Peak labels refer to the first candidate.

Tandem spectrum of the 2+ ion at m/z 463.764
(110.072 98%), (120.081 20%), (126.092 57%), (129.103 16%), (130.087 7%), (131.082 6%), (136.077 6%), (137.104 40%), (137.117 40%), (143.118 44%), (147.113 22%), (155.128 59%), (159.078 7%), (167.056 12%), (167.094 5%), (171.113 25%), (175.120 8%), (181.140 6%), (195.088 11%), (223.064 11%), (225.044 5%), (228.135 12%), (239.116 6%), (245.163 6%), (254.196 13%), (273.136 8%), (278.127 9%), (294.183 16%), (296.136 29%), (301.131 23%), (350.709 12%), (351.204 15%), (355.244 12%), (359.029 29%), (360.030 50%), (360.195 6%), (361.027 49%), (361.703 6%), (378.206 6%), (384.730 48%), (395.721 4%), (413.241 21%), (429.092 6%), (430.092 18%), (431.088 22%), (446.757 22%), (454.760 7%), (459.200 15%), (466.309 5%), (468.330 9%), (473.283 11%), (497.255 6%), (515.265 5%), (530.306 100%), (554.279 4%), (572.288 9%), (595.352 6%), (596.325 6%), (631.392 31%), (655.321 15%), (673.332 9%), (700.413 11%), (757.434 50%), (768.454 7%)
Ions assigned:
155.128  y1
254.196  y2
355.244  y3
468.330  y4
631.392  y5
768.454  y6
384.730  y6^2
413.241  y7^2
159.078  b2
296.136  b3
459.200  b4
572.288  b5
673.332  b6
137.117  y1-H2O
278.127  b3-H2O
554.279  b5-H2O
655.321  b6-H2O
131.082  a2
454.760  prec-H2O^2
360.195  internal YLT-H2O
378.206  internal YLT
515.265  internal HYLT
110.072  H immonium
136.077  Y immonium
Match: TGHYLTVK[Label:13C(6)15N(2)] (confident)
Elemental formula: C36[13C]6H67N9[15N]2O12
Calculated mass: 925.5113 Da
Matched intensity: 38%
Protein: ATP-dependent RNA helicase DHX15 (DHX15, O43143)
Position in protein: 707-714
Order not shown by the fragments: none

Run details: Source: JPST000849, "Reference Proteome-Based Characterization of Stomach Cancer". The sample was prepared from Homo sapiens. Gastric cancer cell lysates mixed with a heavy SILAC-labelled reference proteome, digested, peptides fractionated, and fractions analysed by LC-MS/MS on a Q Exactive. Proteins were subjected to digestion with trypsin. Acquisition: HCD on Q Exactive.